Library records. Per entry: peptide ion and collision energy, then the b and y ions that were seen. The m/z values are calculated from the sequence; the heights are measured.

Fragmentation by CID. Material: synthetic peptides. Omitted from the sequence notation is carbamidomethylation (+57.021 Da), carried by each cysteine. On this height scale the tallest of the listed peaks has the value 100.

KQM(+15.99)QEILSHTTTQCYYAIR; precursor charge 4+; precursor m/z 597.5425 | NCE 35
175.1190   2 y1, 257.1608   2 b2, 261.6554   9 y4^2+, 266.6310   3 b4^2+, 288.2030   8 y2, 331.1523   3 b5^2+, 343.1870   11 y5^2+, 359.2401   24 y3
371.1903   6 b9^3+, 387.6944   7 b6^2+, 404.1962   2 b3, 423.2024   20 y6^2+, 438.5555   5 b11^3+, 444.2364   5 b7^2+, 471.8908   8 y11^3+, 472.2380   8 b12^3+
487.2317   15 y7^2+, 487.7524   15 b8^2+, 500.9015   9 y12^3+, 514.9242   20 b13^3+, 522.3035   88 y4, 556.2819   13 b9^2+, 568.2678   51 b14^3+, 576.2909   24 y14^3+
588.2793   100 y9^2+, 606.8057   2 b10^2+, 622.6222   16 b15^3+, 657.3295   21 b11^2+, 661.2974   12 b5, 676.9766   19 b16^3+, 685.3668   44 y5, 700.6557   18 b17^3+
707.8534   21 b12^2+, 711.0031   9 y17^3+, 738.3503   8 b18^3+, 750.8486   9 y12^2+, 753.6893   38 y18^3+, 771.8827   43 b13^2+, 774.3815   12 b6, 807.3907   17 y13^2+
845.3975   30 y6, 863.9327   3 y14^2+, 933.4297   31 b15^2+, 973.4560   1 y7, 974.4976   1 b8, 1066.0010   3 y17^2+, 1074.5037   1 y8, 1130.0303   1 y18^2+
1313.6519   1 b11

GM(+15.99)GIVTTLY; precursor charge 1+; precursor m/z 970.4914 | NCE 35
295.1652   1 y2, 375.1697   2 b4, 396.2129   1 y3, 474.2381   10 b5, 497.2606   5 y4, 575.2858   9 b6, 596.3290   8 y5, 676.3334   19 b7
709.4131   15 y6, 766.4345   3 y7, 789.4175   100 b8, 913.4699   1 y8

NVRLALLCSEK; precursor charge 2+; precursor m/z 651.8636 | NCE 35
214.1186   3 b2, 276.1554   8 y2, 334.2161   1 b6^2+, 363.1874   27 y3, 370.2197   12 b3, 375.1967   1 y6^2+, 390.7581   5 b7^2+, 410.7153   1 y7^2+
467.2573   1 y8^2+, 470.7735   5 b8^2+, 483.3038   5 b4, 514.2895   1 b9^2+, 523.2181   56 y4, 545.3079   9 y9^2+, 554.3409   28 b5, 578.8108   2 b10^2+
594.8421   9 y10^2+, 636.3021   41 y5, 667.4250   51 b6, 749.3862   23 y6, 780.5090   100 b7, 820.4233   16 y7, 933.5074   27 y8, 940.5397   50 b8
1027.5717   31 b9, 1089.6085   4 y9, 1156.6143   76 b10

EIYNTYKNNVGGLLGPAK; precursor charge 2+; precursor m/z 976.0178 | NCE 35
315.2027   10 y3, 372.2242   33 y4, 406.1973   3 b3, 406.2554   3 y9^2+, 463.2769   1 y10^2+, 485.3082   21 y5, 520.2402   2 b4, 520.2984   2 y11^2+
570.7697   2 b9^2+, 584.3458   3 y12^2+, 598.3923   7 y6, 620.3038   1 b10^2+, 621.2878   8 b5, 655.4138   17 y7, 665.8775   4 y13^2+, 677.3253   3 b12^2+
712.4352   69 y8, 716.4014   10 y14^2+, 733.8674   3 b13^2+, 773.4229   31 y15^2+, 784.3512   9 b6, 790.4094   2 b14^2+, 811.5036   24 y9, 818.9201   3 b15^2+
854.9545   78 y16^2+, 867.4465   2 b16^2+, 902.9650   6 b17^2+, 911.4965   28 y17^2+, 912.4462   11 b7, 925.5466   39 y10, 1026.4891   8 b8, 1039.5895   100 y11
1140.5320   10 b9, 1167.6844   74 y12, 1239.6005   21 b10, 1296.6219   4 b11, 1330.7478   58 y13, 1353.6433   3 b12, 1431.7954   29 y14, 1466.7274   11 b13
1545.8384   13 y15, 1579.8115   21 b14, 1636.8330   10 b15, 1708.9017   4 y16, 1733.8857   1 b16, 1804.9229   3 b17, 1821.9857   1 y17

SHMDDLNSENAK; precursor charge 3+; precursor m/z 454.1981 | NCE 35
147.1128   10 y1, 218.1499   4 y2, 225.0982   4 b2, 231.1214   1 y4^2+, 236.0865   1 b4^2+, 274.6374   25 y5^2+, 293.5999   2 b5^2+, 331.6588   69 y6^2+
332.1928   69 y3, 350.1420   86 b6^2+, 356.1387   6 b3, 388.2009   14 y7^2+, 407.1634   100 b7^2+, 445.7143   69 y8^2+, 450.6794   1 b8^2+, 461.2354   25 y4
471.1656   9 b4, 503.2278   7 y9^2+, 515.2007   2 b9^2+, 548.2675   87 y5, 572.2222   7 b10^2+, 586.1926   61 b5, 607.7408   33 b11^2+, 637.2775   1 y11^2+
662.3104   57 y6, 699.2767   59 b6, 775.3945   6 y7, 813.3196   13 b7, 890.4214   1 y8, 1005.4484   1 y9

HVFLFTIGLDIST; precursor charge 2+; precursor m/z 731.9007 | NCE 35
207.0975   1 y2, 237.1346   1 b2, 320.1816   2 y3, 373.2052   1 b6^2+, 384.2030   3 b3, 435.2086   4 y4, 458.2580   4 b8^2+, 497.2871   13 b4
514.8000   13 b9^2+, 548.2926   7 y5, 572.3135   22 b10^2+, 605.3141   74 y6, 628.8555   76 b11^2+, 644.3555   50 b5, 672.3715   100 b12^2+, 718.3981   18 y7
745.4032   15 b6, 819.4458   40 y8, 858.4872   88 b7, 915.5087   13 b8, 966.5142   13 y9, 1028.5928   22 b9, 1079.5983   2 y10, 1143.6198   46 b10
1226.6667   2 y11, 1256.7037   53 b11, 1325.7351   1 y12, 1343.7358   2 b12

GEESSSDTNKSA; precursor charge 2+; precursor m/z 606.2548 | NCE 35
177.0870   8 y2, 187.0713   10 b2, 305.1819   7 y3, 316.1139   9 b3, 318.1534   1 y6^2+, 361.6694   1 y7^2+, 403.1460   10 b4, 405.1854   1 y8^2+
419.2249   9 y4, 490.1780   11 b5, 513.2227   24 y10^2+, 518.2149   9 b10^2+, 520.2725   17 y5, 561.7309   100 b11^2+, 577.2100   20 b6, 577.7440   20 y11^2+
635.2995   15 y6, 692.2369   12 b7, 722.3315   29 y7, 793.2846   9 b8, 809.3635   24 y8, 896.3956   35 y9, 907.3276   11 b9, 1025.4382   13 y10
1035.4225   63 b10, 1122.4546   3 b11, 1154.4807   1 y11

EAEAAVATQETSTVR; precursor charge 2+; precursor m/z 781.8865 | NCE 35
274.1874   5 y2, 330.1296   2 b3, 375.2350   15 y3, 401.1667   3 b4, 410.7116   1 y7^2+, 461.2354   1 y8^2+, 462.2671   47 y4, 472.2038   16 b5
496.7540   1 y9^2+, 546.2882   1 y10^2+, 563.3148   23 y5, 571.2722   38 b6, 581.8068   1 y11^2+, 617.3253   4 y12^2+, 642.3093   29 b7, 681.8466   3 y13^2+
692.3574   35 y6, 717.3652   5 y14^2+, 743.3570   17 b8, 820.4159   30 y7, 871.4156   17 b9, 921.4636   58 y8, 992.5007   100 y9, 1000.4582   17 b10
1091.5691   39 y10, 1101.5059   36 b11, 1162.6062   13 y11, 1188.5378   10 b12, 1233.6433   5 y12, 1289.5856   4 b13, 1362.6859   1 y13, 1388.6539   11 b14
1433.7230   1 y14

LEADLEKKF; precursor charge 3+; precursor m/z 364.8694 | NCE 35
166.0863   3 y1, 211.6417   1 y3^2+, 243.1339   24 b2, 276.1630   1 y4^2+, 294.1812   1 y2, 314.1711   1 b3, 332.7050   35 y5^2+, 390.2185   3 y6^2+
400.2134   1 b7^2+, 422.2762   3 y3, 425.7371   100 y7^2+, 429.1980   7 b4, 464.2609   1 b8^2+, 490.2584   78 y8^2+, 542.2820   1 b5, 551.3188   1 y4
664.4028   1 y5, 671.3246   1 b6, 779.4298   1 y6, 799.4196   1 b7

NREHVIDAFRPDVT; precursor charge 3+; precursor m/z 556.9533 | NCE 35
219.1339   1 y2, 269.1300   14 b4^2+, 271.1513   1 b2, 294.1610   1 y5^2+, 318.6642   52 b5^2+, 334.1609   1 y3, 375.2063   34 b6^2+, 400.1939   2 b3
403.2138   1 y7^2+, 431.2137   6 y4, 432.7198   35 b7^2+, 460.7273   1 y8^2+, 468.2383   26 b8^2+, 517.2693   50 y9^2+, 537.2528   55 b4, 541.7725   5 b9^2+
566.8035   1 y10^2+, 587.3148   8 y5, 619.8231   24 b10^2+, 635.3329   1 y11^2+, 636.3212   33 b5, 668.3495   1 b11^2+, 699.8542   1 y12^2+, 725.8629   35 b12^2+
734.3832   17 y6, 749.4053   2 b6, 775.3972   100 b13^2+, 777.9048   1 y13^2+, 805.4203   22 y7, 864.4323   2 b7, 920.4472   59 y8, 935.4694   1 b8
1033.5312   23 y9, 1082.5377   1 b9, 1132.5997   1 y10

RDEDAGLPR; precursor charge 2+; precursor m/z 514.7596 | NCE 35
175.1190   12 y1, 257.1608   1 y5^2+, 272.1353   74 b2, 272.1717   74 y2, 294.1246   1 b5^2+, 314.6743   1 y6^2+, 379.1774   1 b7^2+, 379.1956   1 y7^2+
385.2558   6 y3, 401.1779   36 b3, 442.2773   9 y4, 513.3143   1 y5, 516.2049   1 b4, 587.2420   6 b5, 628.3413   21 y6, 644.2634   9 b6
757.3475   100 b7, 757.3839   100 y7, 854.4003   12 b8, 872.4108   15 y8